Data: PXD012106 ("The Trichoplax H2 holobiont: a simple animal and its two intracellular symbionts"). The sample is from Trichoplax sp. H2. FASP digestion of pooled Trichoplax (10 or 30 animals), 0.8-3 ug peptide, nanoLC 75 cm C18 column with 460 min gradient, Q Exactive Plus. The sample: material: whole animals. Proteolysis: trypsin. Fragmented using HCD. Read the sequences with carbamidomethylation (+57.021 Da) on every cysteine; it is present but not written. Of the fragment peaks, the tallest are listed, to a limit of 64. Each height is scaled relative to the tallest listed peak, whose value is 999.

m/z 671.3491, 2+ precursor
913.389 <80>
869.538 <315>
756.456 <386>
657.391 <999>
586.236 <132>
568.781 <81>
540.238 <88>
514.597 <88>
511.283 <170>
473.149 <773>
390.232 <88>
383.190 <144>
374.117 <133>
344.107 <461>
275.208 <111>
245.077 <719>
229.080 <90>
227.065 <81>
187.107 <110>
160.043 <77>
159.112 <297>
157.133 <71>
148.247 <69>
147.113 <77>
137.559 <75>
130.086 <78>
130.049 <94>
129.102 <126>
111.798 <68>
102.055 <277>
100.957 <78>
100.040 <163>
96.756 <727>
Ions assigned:
147.113 y1
275.208 y2
390.232 y3
657.391 y6
756.456 y7
869.538 y8
100.040 b1
229.080 b2
344.107 b3
473.149 b4
586.236 b5
129.102 y1-H2O
130.086 y1-NH3
227.065 ED-H2O internal
245.077 ED internal
374.117 EDE internal
383.190 PGID internal
511.283 PGIDK internal
102.055 Imm-E
Proposed peptide: [Acetyl]-GEDEIVPGIDKK [very high, 99%]
Modifications: acetylation on the N-terminus | Formula: C58H96N14O22 | Theoretical neutral mass: 1340.6824 Da | Precursor error: +1.0 ppm | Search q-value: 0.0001